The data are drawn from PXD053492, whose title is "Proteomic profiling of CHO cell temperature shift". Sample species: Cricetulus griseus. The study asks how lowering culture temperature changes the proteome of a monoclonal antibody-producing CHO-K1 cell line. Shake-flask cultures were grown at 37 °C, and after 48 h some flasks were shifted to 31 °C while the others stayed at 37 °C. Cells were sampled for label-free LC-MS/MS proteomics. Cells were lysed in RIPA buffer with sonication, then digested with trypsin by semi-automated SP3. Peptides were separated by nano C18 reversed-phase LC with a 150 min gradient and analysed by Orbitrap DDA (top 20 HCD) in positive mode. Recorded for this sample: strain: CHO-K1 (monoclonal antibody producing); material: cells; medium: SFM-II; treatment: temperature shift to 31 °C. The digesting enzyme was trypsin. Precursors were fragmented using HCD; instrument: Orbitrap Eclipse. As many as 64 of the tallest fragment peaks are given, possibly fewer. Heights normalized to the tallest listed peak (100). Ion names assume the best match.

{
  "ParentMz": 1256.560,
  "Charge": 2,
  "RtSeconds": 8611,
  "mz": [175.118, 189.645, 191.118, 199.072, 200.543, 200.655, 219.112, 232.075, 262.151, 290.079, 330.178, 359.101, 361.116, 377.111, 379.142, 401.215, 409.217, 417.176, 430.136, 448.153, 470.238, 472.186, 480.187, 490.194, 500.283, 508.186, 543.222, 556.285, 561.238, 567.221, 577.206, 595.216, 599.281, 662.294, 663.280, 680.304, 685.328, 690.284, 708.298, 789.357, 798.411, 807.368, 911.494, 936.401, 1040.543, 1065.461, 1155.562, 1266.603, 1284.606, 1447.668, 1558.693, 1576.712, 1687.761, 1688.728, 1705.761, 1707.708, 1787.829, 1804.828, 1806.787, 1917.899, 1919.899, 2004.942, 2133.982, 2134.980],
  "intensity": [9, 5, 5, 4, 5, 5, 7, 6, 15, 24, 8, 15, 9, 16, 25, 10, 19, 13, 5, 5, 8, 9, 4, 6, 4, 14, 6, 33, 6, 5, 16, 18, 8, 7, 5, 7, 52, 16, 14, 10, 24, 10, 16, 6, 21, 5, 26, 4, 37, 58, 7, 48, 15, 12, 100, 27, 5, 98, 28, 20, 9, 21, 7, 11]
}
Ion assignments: 175.118: y1, 191.118: a2, 219.112: b2, 232.075: int(AC(cam)), 262.151: y2, 290.079: int(C(cam)E), 359.101: int(C(cam)ES-18), 361.116: int(AC(cam)E), 377.111: int(C(cam)ES), 379.142: b3, 409.217: y3, 480.187: a4, 490.194: int(C(cam)ESI), 508.186: b4, 556.285: y4, 567.221: a5, 577.206: b5-18, 595.216: b5, 680.304: a6, 685.328: y5, 690.284: b6-18, 708.298: b6, 789.357: b7-18, 798.411: y6, 807.368: b7, 911.494: y7, 936.401: b8, 1040.543: y8, 1065.461: b9, 1155.562: y9, 1266.603: y10-18, 1284.606: y10, 1447.668: y11, 1558.693: y12-18, 1576.712: y12, 1687.761: y13-18, 1688.728: y13-17, 1705.761: y13, 1804.828: y14, 1917.899: y15, 2004.942: y16, 2133.982: y17, 2134.980: y17 isotope
Candidate sequences:
- FAC(cam)ESIVEEYEDELIEFFSR (confidence 99%)
Formula: C113H162N24O39S | Theoretical neutral mass: 2511.1152 Da | Intensity explained: 83% | Cleavages seen: 18 of 19 | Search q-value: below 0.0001 | Taxon: Cricetulus griseus | Observed mass: 2511.105 Da | Residues whose order the peaks leave open: F1-A2